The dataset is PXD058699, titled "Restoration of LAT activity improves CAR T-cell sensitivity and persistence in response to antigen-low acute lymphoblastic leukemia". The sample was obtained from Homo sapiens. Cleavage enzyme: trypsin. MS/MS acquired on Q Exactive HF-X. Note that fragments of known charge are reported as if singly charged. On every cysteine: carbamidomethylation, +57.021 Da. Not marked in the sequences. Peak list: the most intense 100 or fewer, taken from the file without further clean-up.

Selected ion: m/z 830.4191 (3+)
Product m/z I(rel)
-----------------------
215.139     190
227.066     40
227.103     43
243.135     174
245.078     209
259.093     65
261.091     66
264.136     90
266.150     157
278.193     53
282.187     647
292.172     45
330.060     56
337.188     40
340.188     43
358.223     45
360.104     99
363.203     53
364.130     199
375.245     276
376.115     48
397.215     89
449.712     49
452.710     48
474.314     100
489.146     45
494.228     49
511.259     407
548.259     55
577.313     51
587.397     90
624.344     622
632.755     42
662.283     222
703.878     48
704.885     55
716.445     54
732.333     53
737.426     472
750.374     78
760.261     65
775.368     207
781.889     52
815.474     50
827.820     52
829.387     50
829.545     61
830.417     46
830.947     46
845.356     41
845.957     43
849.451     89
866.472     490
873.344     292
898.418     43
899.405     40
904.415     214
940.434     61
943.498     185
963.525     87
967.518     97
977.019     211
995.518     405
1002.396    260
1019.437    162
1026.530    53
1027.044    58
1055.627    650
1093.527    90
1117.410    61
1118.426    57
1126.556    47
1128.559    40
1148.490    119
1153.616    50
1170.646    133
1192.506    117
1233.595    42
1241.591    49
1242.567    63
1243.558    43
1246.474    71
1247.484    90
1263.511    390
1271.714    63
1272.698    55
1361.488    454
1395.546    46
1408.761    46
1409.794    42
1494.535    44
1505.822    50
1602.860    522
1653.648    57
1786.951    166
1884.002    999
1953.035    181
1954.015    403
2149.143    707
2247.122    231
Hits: {"LEPVS(+79.97)PPSPPHTDPELELVPPR(+6.02)": "fairly confident"}
Calculated monoisotopic mass: 2488.2346 Da | Error: +0.3 ppm | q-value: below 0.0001 | Protein: Nuclear receptor corepressor 2 (NCOR2, Q9Y618)
Fragment assignments:
mz,ion
215.139,a2
243.135,b2
278.193,y2
340.188,b3
358.223,y3-NH3
364.130,int. PVS(+79.97)
375.245,y3
474.314,y4
577.313,y10-NH3^2
587.397,y5
704.885,y12^2
716.445,y6
781.889,b15-H3PO4^2
830.417,p^3
977.019,y18-H3PO4^2
1055.627,y9
1153.616,y10-NH3
1170.646,y10
1271.714,y11
1408.761,y12
1505.822,y13
1602.860,y14
1786.951,y16
1884.002,y17
1953.035,y18-H3PO4
2149.143,y20-H3PO4
2247.122,y20